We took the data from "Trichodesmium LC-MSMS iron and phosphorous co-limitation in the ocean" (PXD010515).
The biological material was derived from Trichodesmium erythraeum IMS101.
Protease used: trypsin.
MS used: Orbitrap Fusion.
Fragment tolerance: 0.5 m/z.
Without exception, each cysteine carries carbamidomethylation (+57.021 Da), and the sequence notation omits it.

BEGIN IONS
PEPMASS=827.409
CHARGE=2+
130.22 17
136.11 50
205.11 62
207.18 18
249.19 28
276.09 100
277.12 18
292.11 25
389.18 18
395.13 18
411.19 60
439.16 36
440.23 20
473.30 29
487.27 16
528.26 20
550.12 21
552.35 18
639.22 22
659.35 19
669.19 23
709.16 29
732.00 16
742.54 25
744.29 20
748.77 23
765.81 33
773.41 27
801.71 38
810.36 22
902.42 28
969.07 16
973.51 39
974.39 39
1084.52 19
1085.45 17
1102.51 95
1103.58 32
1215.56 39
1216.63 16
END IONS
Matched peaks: 473.30 -> y4, 659.35 -> y6 +GE, 773.41 -> y7 +N, 902.42 -> y8 +E, 973.51 -> y9 +A, 487.27 -> y9^2, 1102.51 -> y10 +E, 1215.56 -> y11 +I, 205.11 -> b2 +FG, 276.09 -> b3 +A, 439.16 -> b4 +Y, 552.35 -> b5 +I, 1084.52 -> y10-H2O, 411.19 -> a4, 136.11 -> imm. Y, 1103.58 -> y10+i, 1216.63 -> y11+i
Leading candidate: FGAYIEAENGENIVK (99%)
Formula: C74H112N18O25; Theoretical neutral mass: 1652.8046 Da; Bond coverage: 9 of 14; Organism: Trichodesmium erythraeum; Residues the ladder does not order: F1-G2, G10-E11, N12-K15